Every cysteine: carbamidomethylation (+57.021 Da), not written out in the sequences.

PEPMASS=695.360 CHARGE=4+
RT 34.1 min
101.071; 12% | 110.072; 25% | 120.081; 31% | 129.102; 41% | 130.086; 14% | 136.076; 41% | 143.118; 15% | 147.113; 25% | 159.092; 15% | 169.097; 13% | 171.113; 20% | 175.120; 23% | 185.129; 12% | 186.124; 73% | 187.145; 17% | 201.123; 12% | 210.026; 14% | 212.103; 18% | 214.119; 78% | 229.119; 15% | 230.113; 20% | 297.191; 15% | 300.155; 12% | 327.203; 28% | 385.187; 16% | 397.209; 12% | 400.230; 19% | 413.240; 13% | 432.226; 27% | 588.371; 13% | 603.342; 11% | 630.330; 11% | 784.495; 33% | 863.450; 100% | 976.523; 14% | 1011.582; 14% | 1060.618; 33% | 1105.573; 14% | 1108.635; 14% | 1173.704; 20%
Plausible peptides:
#1 AGTLSTTGHSTNYVIAVEIPTHQPQR (0.60)
#2 other (0.40)
Precursor neutral mass: 2777.411 Da
Matched peaks: y1 at 175.120, y3 at 400.230, y7 at 863.450, y7^2+ at 432.226, y8 at 976.523, y9 at 1105.573, b3 at 230.113, b3-18 at 212.103, a2 at 101.071, internal AVE at 300.155, internal IAVE at 413.240, immonium H at 110.072, immonium Y at 136.076

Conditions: The analysed material came from Homo sapiens. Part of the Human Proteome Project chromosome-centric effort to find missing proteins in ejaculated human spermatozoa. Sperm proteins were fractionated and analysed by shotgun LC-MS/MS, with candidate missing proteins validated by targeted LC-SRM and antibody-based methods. Experimental condition: material: ejaculated spermatozoa. enzyme=trypsin. Fragmentation was carried out by HCD.